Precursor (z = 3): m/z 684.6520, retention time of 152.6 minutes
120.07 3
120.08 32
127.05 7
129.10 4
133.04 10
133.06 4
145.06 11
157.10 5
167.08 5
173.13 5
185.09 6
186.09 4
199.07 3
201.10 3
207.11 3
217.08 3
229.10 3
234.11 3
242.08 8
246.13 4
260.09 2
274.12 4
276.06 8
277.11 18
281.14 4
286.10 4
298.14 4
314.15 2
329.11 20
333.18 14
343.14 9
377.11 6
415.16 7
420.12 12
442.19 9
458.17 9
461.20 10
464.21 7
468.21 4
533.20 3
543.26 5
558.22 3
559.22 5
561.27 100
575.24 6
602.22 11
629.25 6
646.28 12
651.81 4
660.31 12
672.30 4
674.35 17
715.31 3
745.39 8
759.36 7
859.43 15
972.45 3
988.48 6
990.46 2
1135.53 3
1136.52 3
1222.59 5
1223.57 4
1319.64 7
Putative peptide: (+43.01)-TDC(+57.02)LSLPSFENAIPMGEK (prob. 0.90)
Modified residues: carbamylation on the N-terminus and carbamidomethylation on C3; Molecular formula: C87H138N22O31S2; Error: +0.1 ppm; Matched intensity: 71%; Bonds covered: 14 of 17; Source protein: Complement factor H (CFH, P08603); Taxon: Homo sapiens; Neutral mass: 2050.934 Da; Residues the ladder does not order: S5-L6, G16-K18
Ion assignments: 561.27 is y_5, 120.08 is imm(F), 674.35 is y_6, 859.43 is y_8, 333.18 is y_3, 660.31 is y_12++, 646.28 is internal PSFENA, 420.12 is b_3, 602.22 is b_5-H2O, 145.06 is b_1, 133.04 is imm(C(cam)), 461.20 is internal PSFE, 745.39 is y_7, 242.08 is b_2-H2O, 276.06 is internal DC(+57.02), 415.16 is internal PMGE, 464.21 is y_4, 1319.64 is y_12, 185.09 is internal PS, 575.24 is internal PSFEN, 988.48 is y_9, 543.26 is y_5-H2O, 157.10 is internal PS-CO, 167.08 is internal PS-H2O, 1222.59 is y_11, 281.14 is y_5++, 246.13 is internal C(+57.02)L-CO, 129.10 is y_1-H2O, 186.09 is internal NA, 274.12 is internal C(+57.02)L, 651.81 is y_12-NH3++, 533.20 is b_4, 229.10 is internal PM, 1135.53 is y_10, 201.10 is internal PM-CO, 715.31 is b_6-H2O, 260.09 is b_2

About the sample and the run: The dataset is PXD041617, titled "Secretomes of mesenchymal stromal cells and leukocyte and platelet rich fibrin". Species of origin: Homo sapiens. Conditions of this sample: material: L-PRF conditioned medium; extract: conditioned medium, 3 kDa ultrafiltration. The protease here was trypsin. The peptide ions were fragmented by HCD; the mass spectrometer was LTQ Orbitrap Elite.